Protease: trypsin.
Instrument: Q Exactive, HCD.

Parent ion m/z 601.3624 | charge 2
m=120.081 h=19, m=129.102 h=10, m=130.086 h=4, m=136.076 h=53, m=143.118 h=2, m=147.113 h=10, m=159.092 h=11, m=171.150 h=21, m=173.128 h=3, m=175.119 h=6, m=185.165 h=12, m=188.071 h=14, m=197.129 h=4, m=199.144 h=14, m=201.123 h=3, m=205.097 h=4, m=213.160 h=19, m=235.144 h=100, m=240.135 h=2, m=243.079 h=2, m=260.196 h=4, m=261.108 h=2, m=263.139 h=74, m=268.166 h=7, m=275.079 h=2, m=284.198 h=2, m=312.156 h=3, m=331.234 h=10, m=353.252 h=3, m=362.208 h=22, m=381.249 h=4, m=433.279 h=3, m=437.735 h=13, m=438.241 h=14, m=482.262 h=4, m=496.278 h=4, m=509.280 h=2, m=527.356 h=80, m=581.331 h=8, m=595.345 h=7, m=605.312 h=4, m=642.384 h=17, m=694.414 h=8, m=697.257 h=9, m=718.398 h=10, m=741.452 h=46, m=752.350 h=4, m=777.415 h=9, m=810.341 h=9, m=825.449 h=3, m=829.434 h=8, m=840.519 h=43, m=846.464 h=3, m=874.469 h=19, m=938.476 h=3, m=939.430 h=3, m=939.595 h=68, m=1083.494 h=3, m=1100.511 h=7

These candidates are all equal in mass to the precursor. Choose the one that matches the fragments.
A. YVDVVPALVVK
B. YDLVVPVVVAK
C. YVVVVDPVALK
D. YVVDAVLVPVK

The answer is C, YVVVVDPVALK. The b and y ion matches total 3 for A, 1 for B, 10 for C and 5 for D.

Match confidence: very high
What each peak is: a2 at 235.144, y5 at 527.356, b2 at 263.139, y9 at 939.595, imm(Y) at 136.076, y7 at 741.452, y8 at 840.519, b3 at 362.208, internal VV-CO at 171.150, y6 at 642.384, internal VV at 199.144, y1 at 147.113, y3 at 331.234, y1-H2O at 129.102, internal PVA at 268.166, y2 at 260.196, internal PV at 197.129, internal PVAL at 381.249, y1-NH3 at 130.086, internal VDP at 312.156, internal VAL at 284.198